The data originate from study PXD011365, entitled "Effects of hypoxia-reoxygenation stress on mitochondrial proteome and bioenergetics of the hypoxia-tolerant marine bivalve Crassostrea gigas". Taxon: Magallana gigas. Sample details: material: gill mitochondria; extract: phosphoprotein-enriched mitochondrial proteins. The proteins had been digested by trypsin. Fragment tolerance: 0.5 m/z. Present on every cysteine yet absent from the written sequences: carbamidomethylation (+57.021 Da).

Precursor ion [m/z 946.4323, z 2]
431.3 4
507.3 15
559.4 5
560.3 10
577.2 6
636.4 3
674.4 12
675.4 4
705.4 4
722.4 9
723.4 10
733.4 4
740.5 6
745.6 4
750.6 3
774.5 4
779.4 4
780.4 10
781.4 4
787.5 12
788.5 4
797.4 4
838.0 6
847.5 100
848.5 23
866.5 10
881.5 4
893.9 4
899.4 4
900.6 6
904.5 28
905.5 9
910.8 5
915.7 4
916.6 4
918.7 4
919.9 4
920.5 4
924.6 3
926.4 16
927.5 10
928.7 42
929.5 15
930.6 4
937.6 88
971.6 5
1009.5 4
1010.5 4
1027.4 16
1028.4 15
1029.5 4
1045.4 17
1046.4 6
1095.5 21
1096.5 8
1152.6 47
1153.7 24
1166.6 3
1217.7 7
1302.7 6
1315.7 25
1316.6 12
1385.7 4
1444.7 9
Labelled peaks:
mz,ion
507.3,y5
636.4,y6
847.5,y8
1095.5,y10
1152.6,y11
1315.7,y12
1444.7,y13
577.2,b5
740.5,b6
797.4,b7
1045.4,b9
1385.7,b12
733.4,y7-NH3
787.5,y14-H2O 2+
431.3,b4-NH3
559.4,b5-H2O
560.3,b5-NH3
722.4,b6-H2O
779.4,b7-H2O
780.4,b7-NH3
926.4,b8-H2O
1027.4,b9-H2O
937.6,p-H2O 2+
781.4,b7-NH3 M+1
848.5,y8 M+1
1046.4,b9 M+1
1096.5,y10 M+1
1153.7,y11 M+1
1316.6,y12 M+1
Assignment: QATFEYGFTPNEGFAGR
Confidence in the match: 0.99
Other candidates: none close
Modified residues: none | Error: -1.9 ppm | Backbone bonds with an ion: 7 of 16 | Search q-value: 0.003 | Neutral mass: 1890.850 Da